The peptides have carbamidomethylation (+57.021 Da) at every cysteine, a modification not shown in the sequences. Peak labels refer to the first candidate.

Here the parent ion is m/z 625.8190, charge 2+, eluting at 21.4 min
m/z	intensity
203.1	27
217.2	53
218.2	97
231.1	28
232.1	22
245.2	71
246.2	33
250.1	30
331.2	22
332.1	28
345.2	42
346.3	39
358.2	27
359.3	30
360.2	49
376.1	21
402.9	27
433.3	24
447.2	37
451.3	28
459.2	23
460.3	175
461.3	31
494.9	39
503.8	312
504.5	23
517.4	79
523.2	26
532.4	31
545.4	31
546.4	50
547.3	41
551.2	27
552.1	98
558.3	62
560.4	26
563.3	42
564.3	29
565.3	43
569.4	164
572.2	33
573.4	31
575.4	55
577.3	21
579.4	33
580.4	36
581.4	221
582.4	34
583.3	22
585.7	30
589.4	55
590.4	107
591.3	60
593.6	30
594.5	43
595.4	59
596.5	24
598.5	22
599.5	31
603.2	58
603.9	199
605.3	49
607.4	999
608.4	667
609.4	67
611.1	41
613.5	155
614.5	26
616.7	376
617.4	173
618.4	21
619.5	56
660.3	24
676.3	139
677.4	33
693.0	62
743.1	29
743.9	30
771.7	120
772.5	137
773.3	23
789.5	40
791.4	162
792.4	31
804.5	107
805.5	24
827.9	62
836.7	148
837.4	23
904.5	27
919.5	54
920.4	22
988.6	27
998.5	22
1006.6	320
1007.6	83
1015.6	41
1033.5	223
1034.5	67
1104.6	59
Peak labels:
- 218.2: y2 +AK
- 460.3: y4 +LE
- 804.5: y7 +KTD
- 919.5: y8 +D
- 1006.6: y9 +S
- 503.8: y9²⁺
- 569.4: y10²⁺ +M
- 245.2: b2 +LM
- 332.1: b3 +S
- 447.2: b4 +D
- 791.4: b7 +KTD
- 904.5: b8 +L
- 1033.5: b9 +E
- 1104.6: b10 +A
- 988.6: y9-H2O
- 1015.6: b9-H2O
- 217.2: a2
- 676.3: y6 or b6
- 616.7: p-H2O²⁺
- 461.3: y4 iso1
- 792.4: b7 iso1
- 805.5: y7 iso1
- 920.4: y8 iso1
- 1007.6: y9 iso1
- 1034.5: b9 iso1
Best match: LMSDKTDLEAK - almost certain, 99%
Modifications: none
Theoretical neutral mass: 1249.6224 Da
Precursor mass error: +0.8 ppm
Share of listed intensity explained: 34%
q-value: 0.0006
Protein's organism: Homo sapiens
Order taken from the database: K5-D7

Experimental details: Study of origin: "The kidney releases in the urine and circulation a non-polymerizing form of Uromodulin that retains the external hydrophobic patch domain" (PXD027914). The sample was prepared from Homo sapiens. Sample details: method: Orbitrap Fusion Lumos, trypsin digest, CID. Proteolytic enzyme: trypsin. Fragmentation was carried out by CID. Fragment masses are of low resolution, good to about 0.5 m/z.